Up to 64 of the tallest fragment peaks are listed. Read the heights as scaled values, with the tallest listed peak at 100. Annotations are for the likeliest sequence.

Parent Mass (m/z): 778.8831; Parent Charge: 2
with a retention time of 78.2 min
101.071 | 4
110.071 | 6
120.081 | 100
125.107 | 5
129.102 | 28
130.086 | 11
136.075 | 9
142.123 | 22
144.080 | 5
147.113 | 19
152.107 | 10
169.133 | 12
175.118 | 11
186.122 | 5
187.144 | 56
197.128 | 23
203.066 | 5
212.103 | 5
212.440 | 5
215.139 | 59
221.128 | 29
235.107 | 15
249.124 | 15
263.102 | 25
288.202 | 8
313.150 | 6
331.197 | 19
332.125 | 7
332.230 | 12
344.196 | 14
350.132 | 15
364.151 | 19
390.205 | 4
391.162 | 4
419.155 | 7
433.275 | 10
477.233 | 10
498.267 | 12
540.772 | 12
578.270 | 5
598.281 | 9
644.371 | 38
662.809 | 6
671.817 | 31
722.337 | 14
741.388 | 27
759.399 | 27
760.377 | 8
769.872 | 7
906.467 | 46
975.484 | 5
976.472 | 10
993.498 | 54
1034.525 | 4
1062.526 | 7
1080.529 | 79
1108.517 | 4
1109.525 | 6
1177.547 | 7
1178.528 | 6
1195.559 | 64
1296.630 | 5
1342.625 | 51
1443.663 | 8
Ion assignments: 120.08 = F immonium, 1080.53 = y(10), 1195.56 = y(11), 215.14 = b(2), 187.14 = a(2), 993.50 = y(9), 1342.63 = y(12), 906.47 = y(8), 644.37 = y(6), 671.82 = y(12)++, 221.13 = internal TF-CO, 129.10 = y(1)-H2O, 741.39 = y(7)-H2O, 759.40 = y(7), 263.10 = internal FD, 197.13 = b(2)-H2O, 147.11 = y(1), 364.15 = internal TFD, 235.11 = internal SF, 249.12 = internal TF, 350.13 = internal FDS, 344.20 = b(3)-H2O, 722.34 = y(13)++, 540.77 = y(10)++, 332.23 = y(3), 498.27 = internal PNTGK, 130.09 = y(1)-NH3, 976.47 = y(9)-NH3, 433.28 = y(4), 477.23 = b(4), 598.28 = y(11)++, 1443.66 = y(13), 1177.55 = y(11)-H2O, 332.13 = internal FDS-H2O, 769.87 = prec-H2O++, 1062.53 = y(10)-H2O, 313.15 = internal PNT, 662.81 = y(12)-H2O++, 1178.53 = y(11)-NH3, 186.12 = internal GK, 203.07 = internal DS, 975.48 = y(9)-H2O, 212.10 = internal PN
Best hit: LTFDSSFS[Formyl]PNTGKK
Conf.: 90%
Alternatives: nothing close
Elemental formula: C69H105N17O24; Calculated mass: 1555.7518 Da; Precursor error: -0.1 ppm; Share of listed intensity explained: 86%; Backbone bonds with an ion: 11 of 13; Residues the ladder does not order: P9-N10, G12-K13

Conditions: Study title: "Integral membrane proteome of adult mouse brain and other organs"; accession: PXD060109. Sample species: Mus musculus. Recorded for this sample: genotype: wild type; material: heart; extract: integral membrane fraction (carbonate-extracted); time: adult. Proteins were cut into peptides with trypsin.